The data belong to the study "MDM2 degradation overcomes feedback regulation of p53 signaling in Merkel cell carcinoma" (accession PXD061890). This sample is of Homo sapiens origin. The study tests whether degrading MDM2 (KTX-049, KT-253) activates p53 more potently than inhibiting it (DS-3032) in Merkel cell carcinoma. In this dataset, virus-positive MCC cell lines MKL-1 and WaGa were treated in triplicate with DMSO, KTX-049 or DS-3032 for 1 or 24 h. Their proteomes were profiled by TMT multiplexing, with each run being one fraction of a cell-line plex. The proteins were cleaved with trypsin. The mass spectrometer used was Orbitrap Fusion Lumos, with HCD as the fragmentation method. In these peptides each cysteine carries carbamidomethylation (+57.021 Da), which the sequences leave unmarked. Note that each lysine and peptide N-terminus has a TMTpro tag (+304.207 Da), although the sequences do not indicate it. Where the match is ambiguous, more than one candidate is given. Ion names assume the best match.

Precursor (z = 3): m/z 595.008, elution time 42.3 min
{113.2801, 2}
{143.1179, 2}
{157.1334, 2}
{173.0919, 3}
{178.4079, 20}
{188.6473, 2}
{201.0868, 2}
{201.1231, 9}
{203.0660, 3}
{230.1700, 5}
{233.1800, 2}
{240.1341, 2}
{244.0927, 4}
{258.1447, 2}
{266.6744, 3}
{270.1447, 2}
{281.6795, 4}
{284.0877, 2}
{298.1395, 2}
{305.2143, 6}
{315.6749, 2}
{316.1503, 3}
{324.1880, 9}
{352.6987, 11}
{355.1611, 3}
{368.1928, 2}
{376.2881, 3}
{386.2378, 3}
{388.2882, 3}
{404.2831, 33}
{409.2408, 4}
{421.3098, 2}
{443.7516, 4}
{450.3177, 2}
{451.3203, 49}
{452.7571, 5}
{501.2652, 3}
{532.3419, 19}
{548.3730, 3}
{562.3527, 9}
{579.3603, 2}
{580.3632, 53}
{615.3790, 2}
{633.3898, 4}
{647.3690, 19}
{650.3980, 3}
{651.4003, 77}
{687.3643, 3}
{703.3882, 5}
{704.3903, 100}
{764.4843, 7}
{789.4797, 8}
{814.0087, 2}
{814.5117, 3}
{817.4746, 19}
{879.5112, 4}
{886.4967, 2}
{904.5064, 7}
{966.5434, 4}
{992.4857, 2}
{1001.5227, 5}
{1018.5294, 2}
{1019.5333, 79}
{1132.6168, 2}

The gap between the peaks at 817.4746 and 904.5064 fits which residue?
With a residue mass of 87.0320, serine (S) matches the gap of 87.0318.

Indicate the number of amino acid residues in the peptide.
Residue count: 11.

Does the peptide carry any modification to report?
No, none to report.

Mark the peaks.
AE-28 internal 173.0919; AE internal 201.0868; LS internal 201.1231; SD internal 203.0660; GLS-18 internal 240.1341; QD internal 244.0927; GLS internal 258.1447; y(2)-18^2 281.6795; LSD-18 internal 298.1395; whole tag 305.2143; LSD internal 316.1503; a(1) 376.2881; b(1) 404.2831; y(1) 451.3203; b(2) 532.3419; y(2)-18 562.3527; y(2) 580.3632; y(3)-18 633.3898; b(3) 647.3690; y(3) 651.4003; b(4)-17 687.3643; b(4) 704.3903; y(4) 764.4843; a(5) 789.4797; b(5) 817.4746; y(5) 879.5112; b(6)-18 886.4967; b(6) 904.5064; y(6) 966.5434; b(7)-18 1001.5227; b(7) 1019.5333; b(8) 1132.6168

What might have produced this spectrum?
VQDGLSDIAEK (firm, 99%)

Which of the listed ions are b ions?
b1, b2, b3, b4, b5, b6, b7 and b8.

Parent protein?
Transcriptional regulator ATRX (ATRX, P46100), residues 957 to 967.

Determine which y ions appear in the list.
y1, y2, y3, y4, y5 and y6.